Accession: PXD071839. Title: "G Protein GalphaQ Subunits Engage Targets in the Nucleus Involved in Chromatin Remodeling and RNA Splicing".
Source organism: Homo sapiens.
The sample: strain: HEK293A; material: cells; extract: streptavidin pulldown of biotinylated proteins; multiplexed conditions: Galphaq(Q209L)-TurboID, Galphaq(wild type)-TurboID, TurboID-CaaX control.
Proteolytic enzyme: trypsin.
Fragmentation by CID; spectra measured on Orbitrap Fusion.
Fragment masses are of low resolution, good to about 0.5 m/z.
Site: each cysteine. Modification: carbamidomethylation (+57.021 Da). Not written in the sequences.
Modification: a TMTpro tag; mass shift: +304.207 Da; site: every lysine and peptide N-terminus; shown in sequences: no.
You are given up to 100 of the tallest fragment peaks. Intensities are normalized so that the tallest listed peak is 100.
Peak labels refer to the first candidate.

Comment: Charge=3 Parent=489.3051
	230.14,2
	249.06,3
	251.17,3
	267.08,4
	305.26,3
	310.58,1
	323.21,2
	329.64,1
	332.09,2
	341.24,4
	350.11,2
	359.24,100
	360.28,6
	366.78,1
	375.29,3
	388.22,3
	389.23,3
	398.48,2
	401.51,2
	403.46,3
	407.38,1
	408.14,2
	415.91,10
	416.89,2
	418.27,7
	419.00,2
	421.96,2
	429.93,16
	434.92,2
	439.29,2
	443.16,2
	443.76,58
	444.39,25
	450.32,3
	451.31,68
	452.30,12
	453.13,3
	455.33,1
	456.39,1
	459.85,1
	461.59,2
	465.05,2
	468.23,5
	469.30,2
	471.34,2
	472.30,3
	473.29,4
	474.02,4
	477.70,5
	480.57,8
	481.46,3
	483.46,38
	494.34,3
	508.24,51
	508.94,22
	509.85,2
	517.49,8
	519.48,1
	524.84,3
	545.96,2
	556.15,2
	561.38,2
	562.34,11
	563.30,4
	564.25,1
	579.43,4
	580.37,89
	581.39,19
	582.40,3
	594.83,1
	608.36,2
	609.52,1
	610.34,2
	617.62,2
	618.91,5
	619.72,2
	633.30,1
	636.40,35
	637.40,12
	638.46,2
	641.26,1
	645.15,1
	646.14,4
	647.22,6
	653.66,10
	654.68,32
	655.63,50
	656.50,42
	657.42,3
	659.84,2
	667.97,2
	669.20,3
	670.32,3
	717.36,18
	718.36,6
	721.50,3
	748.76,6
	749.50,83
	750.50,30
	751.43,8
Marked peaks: y1 = 451.31, y2 = 580.37, y3 = 717.36, y3^2+ = 359.24, y4^2+ = 415.91, y6^2+ = 524.84, b1 = 418.27, b3 = 636.40, b4 = 749.50, b5^2+ = 443.76, b6^2+ = 508.24, y2-H2O = 562.34, parent-H2O^3+ = 483.46, y1 iso1 = 452.30, y2 iso1 = 581.39, b3 iso1 = 637.40, y3 iso1 = 718.36, b4 iso1 = 750.50
Proposed peptide: LAFLHEK (0.98)
Elemental formula: C57[13C]14H114N12[15N]4O16; Calculated monoisotopic mass: 1464.8950 Da; Share of listed intensity explained: 62%; Cleavages seen: 5 of 6